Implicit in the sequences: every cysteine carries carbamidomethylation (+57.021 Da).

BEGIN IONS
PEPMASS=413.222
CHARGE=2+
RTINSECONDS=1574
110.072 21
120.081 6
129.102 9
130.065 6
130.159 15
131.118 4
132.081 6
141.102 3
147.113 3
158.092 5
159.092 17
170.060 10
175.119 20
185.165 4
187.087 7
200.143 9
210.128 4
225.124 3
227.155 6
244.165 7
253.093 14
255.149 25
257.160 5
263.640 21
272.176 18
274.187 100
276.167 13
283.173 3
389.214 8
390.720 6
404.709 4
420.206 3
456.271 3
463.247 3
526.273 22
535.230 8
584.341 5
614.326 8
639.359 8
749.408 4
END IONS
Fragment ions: immonium H at 110.072, y1-NH3 at 158.092, immonium W at 159.092, y1 at 175.119, internal-HD at 253.093, y2-NH3 at 257.160, y4^2 at 263.640, a2 at 272.176, y2 at 274.187, y3 at 389.214, p-NH3^2 at 404.709, y4 at 526.273, y5 at 639.359
Candidate: WIHDVR
How sure: 99%
Modified residues: none
Explained intensity: 59%
Cleavages seen: 5 of 5
Organism: Homo sapiens
Order not fixed by the main ion series: none

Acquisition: Organism: Homo sapiens. The protease used was trypsin. How were the ions fragmented? By HCD.